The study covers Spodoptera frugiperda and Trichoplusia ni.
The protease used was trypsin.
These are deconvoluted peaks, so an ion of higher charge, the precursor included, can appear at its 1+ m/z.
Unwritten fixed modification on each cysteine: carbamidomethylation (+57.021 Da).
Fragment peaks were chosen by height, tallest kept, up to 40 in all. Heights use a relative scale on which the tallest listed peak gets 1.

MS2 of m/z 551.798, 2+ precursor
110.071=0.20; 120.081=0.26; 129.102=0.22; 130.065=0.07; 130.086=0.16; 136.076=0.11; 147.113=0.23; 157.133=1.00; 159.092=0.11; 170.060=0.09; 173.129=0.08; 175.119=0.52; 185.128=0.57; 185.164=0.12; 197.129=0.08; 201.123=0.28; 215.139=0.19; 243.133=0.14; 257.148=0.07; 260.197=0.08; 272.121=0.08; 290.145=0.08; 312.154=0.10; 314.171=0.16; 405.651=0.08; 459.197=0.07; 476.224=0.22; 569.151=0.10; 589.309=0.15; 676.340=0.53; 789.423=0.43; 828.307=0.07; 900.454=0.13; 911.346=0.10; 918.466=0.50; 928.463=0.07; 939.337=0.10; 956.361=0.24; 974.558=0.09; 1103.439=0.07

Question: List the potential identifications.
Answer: ALELSLWDR
Reliability: 0.99

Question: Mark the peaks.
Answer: a2 (157.133) | b2 (185.128) | y5 (676.340) | y1 (175.119) | y7 (918.466) | y6 (789.423) | internal-LS (201.123) | y3 (476.224) | internal-LE-28 (215.139) | b3 (314.171) | y4 (589.309) | internal-LE (243.133) | y7-18 (900.454) | W immonium (159.092) | y2 (290.145) | internal-LS-28 (173.129) | y3-17 (459.197)

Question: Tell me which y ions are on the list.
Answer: y1, y2, y3, y4, y5, y6 and y7.

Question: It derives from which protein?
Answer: Uncharacterized protein LOC118268529 isoform X1 (LOC118268529, A0A9R0EJG2, Spodoptera frugiperda), residues 1823 to 1831 (shared; other genes: 2).